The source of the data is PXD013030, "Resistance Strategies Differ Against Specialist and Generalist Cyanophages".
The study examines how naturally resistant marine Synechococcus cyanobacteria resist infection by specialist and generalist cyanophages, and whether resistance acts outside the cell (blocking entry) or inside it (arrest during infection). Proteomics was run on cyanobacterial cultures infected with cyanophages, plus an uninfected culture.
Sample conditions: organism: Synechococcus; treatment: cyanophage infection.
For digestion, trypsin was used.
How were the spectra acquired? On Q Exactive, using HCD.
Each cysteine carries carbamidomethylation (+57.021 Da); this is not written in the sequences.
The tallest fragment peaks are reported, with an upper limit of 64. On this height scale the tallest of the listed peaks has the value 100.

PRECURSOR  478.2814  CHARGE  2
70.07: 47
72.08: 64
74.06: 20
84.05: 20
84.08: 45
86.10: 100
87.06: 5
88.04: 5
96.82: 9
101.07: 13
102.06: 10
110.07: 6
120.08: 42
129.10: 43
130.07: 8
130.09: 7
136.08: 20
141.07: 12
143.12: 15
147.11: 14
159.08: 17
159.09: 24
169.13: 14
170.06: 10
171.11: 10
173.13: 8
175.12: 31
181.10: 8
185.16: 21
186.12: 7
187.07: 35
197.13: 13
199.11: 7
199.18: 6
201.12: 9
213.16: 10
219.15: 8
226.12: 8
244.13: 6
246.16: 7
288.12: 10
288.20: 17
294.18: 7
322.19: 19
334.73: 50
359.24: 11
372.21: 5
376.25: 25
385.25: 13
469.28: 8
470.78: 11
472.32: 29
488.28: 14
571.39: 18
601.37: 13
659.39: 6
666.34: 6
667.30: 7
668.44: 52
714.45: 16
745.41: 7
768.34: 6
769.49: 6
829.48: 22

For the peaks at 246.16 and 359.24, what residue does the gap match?
The step is 113.08; leucine or isoleucine (L/I) has residue mass 113.08 and matches it.

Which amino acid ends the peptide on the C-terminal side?
Arginine, i.e. R.

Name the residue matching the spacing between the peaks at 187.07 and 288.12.
Difference 101.05, in line with threonine (T) (residue mass 101.05).

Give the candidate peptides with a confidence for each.
- GETPVLLAR | 99%

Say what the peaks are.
{"Imm-P": 70.07, "Imm-V": 72.08, "Imm-T": 74.06, "Imm-E-H2O": 84.05, "Imm-L/I": 86.10, "Imm-E": 102.06, "a2": 159.08, "int(PV-CO)": 169.13, "int(TP-CO)": 171.11, "y1": 175.12, "int(TP-H2O)": 181.10, "int(VL-CO)": 185.16, "b2": 187.07, "int(PV)": 197.13, "int(TP)": 199.11, "int(VL)": 213.16, "y2": 246.16, "b3": 288.12, "y6++": 334.73, "y3": 359.24, "y7-H2O++": 376.25, "y7++": 385.25, "precursor-H2O++": 469.28, "y4": 472.32, "y5": 571.39, "y6": 668.44, "y7": 769.49}